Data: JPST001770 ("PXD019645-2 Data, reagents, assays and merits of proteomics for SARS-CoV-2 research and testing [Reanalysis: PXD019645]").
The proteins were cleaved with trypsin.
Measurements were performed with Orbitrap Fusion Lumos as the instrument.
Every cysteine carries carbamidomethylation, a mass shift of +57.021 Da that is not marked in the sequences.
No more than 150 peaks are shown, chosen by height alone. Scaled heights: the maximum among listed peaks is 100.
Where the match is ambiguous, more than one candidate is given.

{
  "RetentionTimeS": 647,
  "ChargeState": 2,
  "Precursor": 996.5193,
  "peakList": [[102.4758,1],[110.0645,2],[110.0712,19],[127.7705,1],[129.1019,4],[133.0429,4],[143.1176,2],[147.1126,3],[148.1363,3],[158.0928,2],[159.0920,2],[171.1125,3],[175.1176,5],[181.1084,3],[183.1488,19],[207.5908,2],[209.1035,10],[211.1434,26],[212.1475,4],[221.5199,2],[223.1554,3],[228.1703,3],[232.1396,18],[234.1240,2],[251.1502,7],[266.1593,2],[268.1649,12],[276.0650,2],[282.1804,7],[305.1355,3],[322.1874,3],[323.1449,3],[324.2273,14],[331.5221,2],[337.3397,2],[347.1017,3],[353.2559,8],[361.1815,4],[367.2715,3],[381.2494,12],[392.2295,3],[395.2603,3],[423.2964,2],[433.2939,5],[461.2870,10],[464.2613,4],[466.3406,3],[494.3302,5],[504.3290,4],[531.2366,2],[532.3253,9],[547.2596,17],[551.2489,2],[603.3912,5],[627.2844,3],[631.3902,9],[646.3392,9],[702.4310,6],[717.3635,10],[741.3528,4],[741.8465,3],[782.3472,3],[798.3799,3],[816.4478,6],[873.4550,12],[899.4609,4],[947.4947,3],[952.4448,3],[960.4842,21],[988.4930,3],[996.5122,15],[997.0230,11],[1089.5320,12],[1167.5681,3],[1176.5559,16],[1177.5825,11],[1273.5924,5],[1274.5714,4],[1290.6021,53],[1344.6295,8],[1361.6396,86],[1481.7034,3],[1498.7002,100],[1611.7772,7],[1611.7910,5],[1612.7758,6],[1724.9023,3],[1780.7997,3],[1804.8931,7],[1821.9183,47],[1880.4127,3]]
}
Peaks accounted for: 175.1176 (y1 +R) | 232.1396 (y2 +G) | 361.1815 (y3 +E) | 547.2596 (y4 +W) | 646.3392 (y5 +V) | 717.3635 (y6 +A) | 873.4550 (y8 +GV) | 960.4842 (y9 +S) | 1089.5320 (y10 +E) | 1176.5559 (y11 +S) | 1290.6021 (y12 +N) | 1361.6396 (y13 +A) | 1498.7002 (y14 +H) | 1611.7910 (y15 +L) | 1821.9183 (y17 +PL) | 171.1125 (b2 +VA) | 268.1649 (b3 +P) | 381.2494 (b4 +L) | 494.3302 (b5 +L) | 631.3902 (b6 +H) | 702.4310 (b7 +A) | 158.0928 (y1-NH3) | 1273.5924 (y12-NH3) | 1344.6295 (y13-NH3) | 1804.8931 (y17-NH3) | 143.1176 (a2) | 353.2559 (a4) | 466.3406 (a5) | 603.3912 (a6) | 996.5122 (precursor++) | 181.1084 (internal-HA-CO) | 183.1488 (internal-PL-CO) | 209.1035 (internal-HA) | 211.1434 (internal-PL) | 223.1554 (internal-LH-CO) | 251.1502 (internal-LH) | 282.1804 (internal-APL) | 322.1874 (internal-LHA) | 323.1449 (internal-HAN) | 324.2273 (internal-PLL) | 461.2870 (internal-PLLH) | 532.3253 (internal-PLLHA) | 110.0712 (H immonium) | 159.0920 (W immonium) | 212.1475 (internal-PL isotope)
Best candidate: VAPLLHANSESGVAVWEGR
Match confidence: 99%
Lower-ranked matches: -
Mods: none; Formula: C88H138N26O27; Mass error: +0.8 ppm; Share of listed intensity explained: 81%; Bonds covered: 16 of 18; Neutral mass: 1991.024 Da